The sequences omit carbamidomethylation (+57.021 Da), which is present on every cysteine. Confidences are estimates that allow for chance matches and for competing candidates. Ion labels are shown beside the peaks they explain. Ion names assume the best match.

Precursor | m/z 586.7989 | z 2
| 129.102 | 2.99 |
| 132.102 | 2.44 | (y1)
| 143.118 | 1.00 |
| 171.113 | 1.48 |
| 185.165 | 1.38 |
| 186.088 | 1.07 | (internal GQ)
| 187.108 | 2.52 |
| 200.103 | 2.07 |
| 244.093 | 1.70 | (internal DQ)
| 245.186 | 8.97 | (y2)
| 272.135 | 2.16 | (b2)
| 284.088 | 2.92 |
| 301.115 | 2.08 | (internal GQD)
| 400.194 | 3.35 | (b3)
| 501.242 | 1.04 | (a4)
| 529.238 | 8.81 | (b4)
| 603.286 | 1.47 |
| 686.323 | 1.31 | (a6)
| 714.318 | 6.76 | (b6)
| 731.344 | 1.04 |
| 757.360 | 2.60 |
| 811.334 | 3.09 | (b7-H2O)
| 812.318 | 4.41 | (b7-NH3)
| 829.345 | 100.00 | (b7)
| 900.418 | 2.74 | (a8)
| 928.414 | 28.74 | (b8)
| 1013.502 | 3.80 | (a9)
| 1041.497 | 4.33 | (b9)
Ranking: {"RDQEGQDVLL": 0.99}
Chemical formula: C48H81N15O19
Calculated monoisotopic mass: 1171.5833 Da
Share of listed intensity explained: 91%
Cleavages seen: 7 of 9
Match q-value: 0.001
Protein: ATP synthase subunit beta, mitochondrial (atp-2, P46561)
Location: 303-312
Species: Caenorhabditis elegans
Measured neutral mass: 1171.583 Da

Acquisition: Material from Caenorhabditis elegans was analysed. Sample details: strain: syp-4::ha(ie29); gfp::cosa-1(meIs8); genotype: HA-tagged SYP-4, GFP-tagged COSA-1; material: meiotic nuclei from germline; time: young adult (48 hours after L1); medium: peptone-enriched nematode growth medium with E. coli OP50; treatment: bait: anti-HA antibody (SYP-4::HA); extract: anti-HA immunoprecipitation, in-gel digestion. The peptides come from proteins digested with chymotrypsin.